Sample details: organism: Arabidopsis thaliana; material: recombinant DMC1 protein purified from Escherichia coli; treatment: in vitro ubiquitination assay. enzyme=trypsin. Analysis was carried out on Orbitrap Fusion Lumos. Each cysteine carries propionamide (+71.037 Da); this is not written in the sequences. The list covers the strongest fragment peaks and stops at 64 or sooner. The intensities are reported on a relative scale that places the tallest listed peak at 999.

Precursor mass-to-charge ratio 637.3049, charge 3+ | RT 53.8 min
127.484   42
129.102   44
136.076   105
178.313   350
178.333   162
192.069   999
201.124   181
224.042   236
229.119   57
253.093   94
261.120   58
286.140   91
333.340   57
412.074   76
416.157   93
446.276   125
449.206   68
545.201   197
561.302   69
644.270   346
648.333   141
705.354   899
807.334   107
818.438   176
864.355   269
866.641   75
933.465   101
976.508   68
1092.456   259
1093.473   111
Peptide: DHYEVYGLDIGSDAISR (99%)
Formula: C83H124N22O30 | Theoretical neutral mass: 1908.8854 Da | Precursor error: +3.9 ppm | Bonds covered: 12 of 16 | Measured neutral mass: 1908.893 Da | Order taken from the database: D1-H2, A14-R17
Annotated peaks:
127.484   42 "none"
129.102   44 "none"
136.076   105 "imm. Y"
178.313   350 "none"
178.333   162 "none"
192.069   999 "none"
201.124   181 "internal IS"
224.042   236 "none"
229.119   57 "internal EV"
253.093   94 "b(2)"
261.120   58 "none"
286.140   91 "internal GLD"
333.340   57 "none"
412.074   76 "none"
416.157   93 "b(3)"
446.276   125 "y(4)"
449.206   68 "internal EVYG"
545.201   197 "b(4)"
561.302   69 "y(5)"
644.270   346 "b(5)"
648.333   141 "y(6)"
705.354   899 "y(7)"
807.334   107 "b(6)"
818.438   176 "y(8)"
864.355   269 "b(7)"
866.641   75 "none"
933.465   101 "y(9)"
976.508   68 "none"
1092.456   259 "b(9)"
1093.473   111 "none"